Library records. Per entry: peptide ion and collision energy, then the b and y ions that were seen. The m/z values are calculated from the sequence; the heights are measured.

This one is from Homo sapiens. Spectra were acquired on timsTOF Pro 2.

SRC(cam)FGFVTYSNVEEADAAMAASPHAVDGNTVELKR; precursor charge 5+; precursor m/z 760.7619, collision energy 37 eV
244.140 | 228 b2
378.168 | 409 b6^2
427.703 | 238 b7^2
458.764 | 276 y8^2
478.226 | 619 b8^2
516.278 | 409 y9^2
545.341 | 999 y4
551.240 | 733 b4
603.274 | 247 b10^2
608.261 | 209 b5
644.409 | 400 y5
660.296 | 257 b11^2
669.860 | 638 y12^2
709.830 | 447 b12^2
718.386 | 419 y13^2
745.457 | 333 y6
755.329 | 590 b6
761.902 | 380 y14^2
774.351 | 95 b13^2
797.421 | 609 y15^2
832.939 | 571 y16^2
854.398 | 361 b7
898.460 | 95 y17^2
916.521 | 276 y8
933.978 | 695 y18^2
955.445 | 400 b8
969.497 | 276 y19^2
1027.010 | 95 y20^2
1031.548 | 495 y9
1118.509 | 514 b9
1127.050 | 790 y22^2
1130.616 | 428 y10
1191.571 | 714 y23^2
1201.654 | 428 y11
1205.541 | 95 b10
1241.106 | 266 y24^2
1319.584 | 685 b11
1338.712 | 190 y12
1435.765 | 257 y13
1522.797 | 105 y14

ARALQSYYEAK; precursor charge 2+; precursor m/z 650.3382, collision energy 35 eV
218.150 | 679 y2
347.193 | 679 y3
412.267 | 160 b4
510.256 | 666 y4
540.325 | 333 b5
627.357 | 999 b6
790.421 | 493 b7
953.484 | 133 b8
1082.526 | 506 b9
1153.564 | 546 b10

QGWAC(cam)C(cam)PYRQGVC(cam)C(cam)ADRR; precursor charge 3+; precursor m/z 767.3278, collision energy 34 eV
331.220 | 595 y2
339.161 | 178 y5^2
372.167 | 250 b3
419.176 | 500 y6^2
446.247 | 119 y3
468.711 | 999 y7^2
590.245 | 856 b9^2
763.265 | 131 b6
769.359 | 274 y12^2
929.390 | 309 y14^2
964.908 | 119 y15^2
993.435 | 428 y8
1057.948 | 285 y16^2
1086.459 | 452 y17^2

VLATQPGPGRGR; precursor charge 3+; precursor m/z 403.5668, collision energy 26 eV
271.662 | 145 y5^2
300.172 | 265 y6^2
348.699 | 234 y7^2
388.242 | 200 y3
412.728 | 176 y8^2
463.252 | 155 y9^2
498.770 | 999 y10^2
542.316 | 165 y5
555.312 | 169 y11^2
599.337 | 93 y6
696.390 | 324 y7
824.449 | 34 y8
925.496 | 45 y9

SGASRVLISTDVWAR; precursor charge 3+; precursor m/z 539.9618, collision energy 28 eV
145.061 | 656 b2
246.156 | 333 y2
432.235 | 770 y3
459.231 | 666 b5
531.304 | 281 y4
558.299 | 343 b6
646.331 | 260 y5
658.378 | 666 y11^2
671.383 | 999 b7
701.894 | 166 y12^2
737.412 | 270 y13^2
747.378 | 510 y6
765.923 | 541 y14^2
784.468 | 114 b8
834.410 | 593 y7
871.500 | 125 b9
947.495 | 104 y8
1087.574 | 219 b11

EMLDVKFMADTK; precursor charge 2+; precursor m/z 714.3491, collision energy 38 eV
261.090 | 272 b2
434.225 | 227 y4
489.201 | 840 b4
565.265 | 477 y5
588.270 | 227 b5
712.333 | 250 y6
716.365 | 885 b6
840.428 | 227 y7
939.497 | 999 y8
994.474 | 227 b8
1054.524 | 636 y9
1167.608 | 568 y10
1180.538 | 454 b10